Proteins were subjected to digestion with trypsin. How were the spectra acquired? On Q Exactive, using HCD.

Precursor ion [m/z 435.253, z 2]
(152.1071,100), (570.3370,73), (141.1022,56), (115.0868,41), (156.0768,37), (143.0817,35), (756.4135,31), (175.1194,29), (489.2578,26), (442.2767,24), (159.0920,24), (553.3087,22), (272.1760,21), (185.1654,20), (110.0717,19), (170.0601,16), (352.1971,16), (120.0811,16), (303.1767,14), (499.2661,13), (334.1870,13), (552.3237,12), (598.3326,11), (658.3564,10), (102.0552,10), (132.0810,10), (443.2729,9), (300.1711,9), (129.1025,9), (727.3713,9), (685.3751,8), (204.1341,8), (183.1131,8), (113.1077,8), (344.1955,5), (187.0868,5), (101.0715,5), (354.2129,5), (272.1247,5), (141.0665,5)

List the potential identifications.
* LWGQIPR 90%

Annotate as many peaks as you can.
101.07 -> Imm-Q | 159.09 -> Imm-W | 175.12 -> y1 | 272.18 -> y2 | 300.17 -> b2 | 553.31 -> y5-NH3 | 570.34 -> y5 | 598.33 -> b5 | 756.41 -> y6

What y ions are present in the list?
y1, y2, y5 and y6.

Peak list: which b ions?
b2 and b5.

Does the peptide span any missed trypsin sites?
It has none.